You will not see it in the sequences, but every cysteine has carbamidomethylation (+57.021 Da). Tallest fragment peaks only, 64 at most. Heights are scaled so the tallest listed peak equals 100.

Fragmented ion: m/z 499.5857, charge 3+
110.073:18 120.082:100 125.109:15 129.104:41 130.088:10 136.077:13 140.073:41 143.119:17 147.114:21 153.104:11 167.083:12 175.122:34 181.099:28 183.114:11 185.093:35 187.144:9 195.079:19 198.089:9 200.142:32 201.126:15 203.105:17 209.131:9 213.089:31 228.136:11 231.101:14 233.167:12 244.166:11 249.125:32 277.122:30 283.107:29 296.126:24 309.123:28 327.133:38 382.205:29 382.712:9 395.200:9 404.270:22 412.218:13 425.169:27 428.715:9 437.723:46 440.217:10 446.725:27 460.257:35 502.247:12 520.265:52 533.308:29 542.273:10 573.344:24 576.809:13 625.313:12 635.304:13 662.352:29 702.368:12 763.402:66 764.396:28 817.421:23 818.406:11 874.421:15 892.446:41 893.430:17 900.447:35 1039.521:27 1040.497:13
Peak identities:
imm(F): 120.082
y1-H2O: 129.104
y1-NH3: 130.088
y1: 147.114
NL-CO internal: 200.142
a2: 203.105
b2-H2O: 213.089
NL internal: 228.136
b2: 231.101
FE-CO internal: 249.125
FE internal: 277.122
b3-H2O: 327.133
y6^2: 382.205
y3: 404.270
y7-H2O^2: 437.723
b4-H2O: 440.217
y7^2: 446.725
y8^2: 520.265
y4: 533.308
y9^2: 576.809
y10-NH3^2: 625.313
y5: 662.352
y6: 763.402
y7-H2O: 874.421
y7: 892.446
y8: 1039.521
Peptide: ETNLFETEETRK
ID confidence: confident, 99%
Mods: none
Calculated mass: 1495.7155 Da
Error: +13.2 ppm
Share of listed intensity explained: 53%
Backbone bonds with an ion: 9 of 11
Taxon: Homo sapiens
Termini: one end was not made by the enzyme

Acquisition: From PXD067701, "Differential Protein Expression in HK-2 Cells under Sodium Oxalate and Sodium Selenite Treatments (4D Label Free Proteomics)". Organism of origin: Homo sapiens. Protein digestion was performed with trypsin. Tandem mass spectra were obtained on Q Exactive by means of HCD fragmentation.